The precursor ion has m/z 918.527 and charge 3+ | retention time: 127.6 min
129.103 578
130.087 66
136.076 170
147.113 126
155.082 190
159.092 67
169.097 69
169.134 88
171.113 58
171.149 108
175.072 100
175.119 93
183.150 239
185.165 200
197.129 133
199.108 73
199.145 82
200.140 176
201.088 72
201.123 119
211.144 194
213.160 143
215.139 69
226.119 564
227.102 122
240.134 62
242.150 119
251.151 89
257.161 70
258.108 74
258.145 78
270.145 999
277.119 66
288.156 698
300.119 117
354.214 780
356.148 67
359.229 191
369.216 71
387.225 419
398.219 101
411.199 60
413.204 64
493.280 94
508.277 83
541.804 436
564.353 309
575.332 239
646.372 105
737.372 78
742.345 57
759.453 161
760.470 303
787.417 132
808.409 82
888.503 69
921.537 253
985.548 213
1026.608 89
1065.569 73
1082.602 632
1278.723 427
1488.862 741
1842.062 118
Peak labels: internal-PG = 155.082, internal-AP = 169.097, internal-PV-CO = 169.134, b2 = 175.072, y1 = 175.119, internal-PI-CO = 183.150, internal-LV-CO = 185.165, internal-PV = 197.129, internal-PE-CO = 199.108, internal-AK = 200.140, internal-SL = 201.123, internal-PI = 211.144, internal-LV = 213.160, internal-PGA = 226.119, internal-PE = 227.102, internal-GAK = 257.161, b3-H2O = 270.145, b3 = 288.156, internal-SDP = 300.119, internal-PGAK = 354.214, a4 = 359.229, b4-H2O = 369.216, b4 = 387.225, internal-ISDP = 413.204, y9^2+ = 493.280, internal-PPELA = 508.277, y10^2+ = 541.804, internal-PIPGAK = 564.353, y5 = 575.332, y6 = 646.372, y7 = 759.453, y8 = 888.503, y18^2+ = 921.537, y9 = 985.548, y20^2+ = 1026.608, y10-NH3 = 1065.569, y10 = 1082.602, y12 = 1278.723, y14 = 1488.862, y18 = 1842.062
Best candidate: SSLVISDPIPGAKPLPVPPELAPFVGR, 0.99
Molecular formula: C129H209N31O35; Calculated monoisotopic mass: 2752.5527 Da; Cleavages seen: 14 of 26; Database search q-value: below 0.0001; Taxon: Felis catus

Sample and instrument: Source species: Felis catus. Tissue homogenized in 8 M urea, reduced (TCEP), alkylated (iodoacetamide), trypsin digested, C18 cleaned; nanoLC DDA on Q Exactive HF, mostly 4 h gradients, three replicate runs per tissue. The sample was digested using trypsin. These are HCD spectra acquired on Q Exactive HF.